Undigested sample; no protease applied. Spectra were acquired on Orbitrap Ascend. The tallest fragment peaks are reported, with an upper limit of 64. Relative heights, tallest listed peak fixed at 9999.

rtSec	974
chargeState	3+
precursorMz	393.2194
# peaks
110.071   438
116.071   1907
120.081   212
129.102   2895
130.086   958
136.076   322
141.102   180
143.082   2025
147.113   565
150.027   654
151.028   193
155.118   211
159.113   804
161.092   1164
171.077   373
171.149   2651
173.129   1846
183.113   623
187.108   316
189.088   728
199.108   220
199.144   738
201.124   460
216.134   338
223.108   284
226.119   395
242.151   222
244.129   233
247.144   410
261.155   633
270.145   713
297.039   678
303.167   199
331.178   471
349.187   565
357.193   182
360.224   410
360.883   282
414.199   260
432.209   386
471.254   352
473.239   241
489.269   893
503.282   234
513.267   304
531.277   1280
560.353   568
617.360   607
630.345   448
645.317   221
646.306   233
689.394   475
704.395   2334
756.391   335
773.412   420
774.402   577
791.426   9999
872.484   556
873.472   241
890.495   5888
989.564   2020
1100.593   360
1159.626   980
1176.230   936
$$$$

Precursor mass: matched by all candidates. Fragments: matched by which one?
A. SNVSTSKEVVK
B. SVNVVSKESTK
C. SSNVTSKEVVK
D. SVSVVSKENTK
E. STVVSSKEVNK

STVVSSKEVNK, choice E. Matches among the b and y ions: 2 for A, 2 for B, 2 for C, 2 for D and 10 for E.

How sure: 99%
Identified fragments: 791.426 -> y7, 890.495 -> y8, 129.102 -> y1-H2O, 171.149 -> int VV-CO, 704.395 -> y6, 989.564 -> y9, 173.129 -> int TV-CO, 161.092 -> a2, 130.086 -> y1-NH3, 489.269 -> y4, 159.113 -> int VS-CO, 199.144 -> int VV, 189.088 -> b2, 270.145 -> b3-H2O, 261.155 -> y2, 183.113 -> int TV-H2O, 617.360 -> y5, 774.402 -> y7-NH3, 147.113 -> y1, 872.484 -> y8-H2O, 201.124 -> int TV, 773.412 -> y7-H2O, 360.224 -> y3, 432.209 -> int SSKE, 171.077 -> b2-H2O, 471.254 -> y4-H2O, 216.134 -> int SK, 187.108 -> int VS, 873.472 -> y8-NH3, 244.129 -> y2-NH3, 303.167 -> int SSK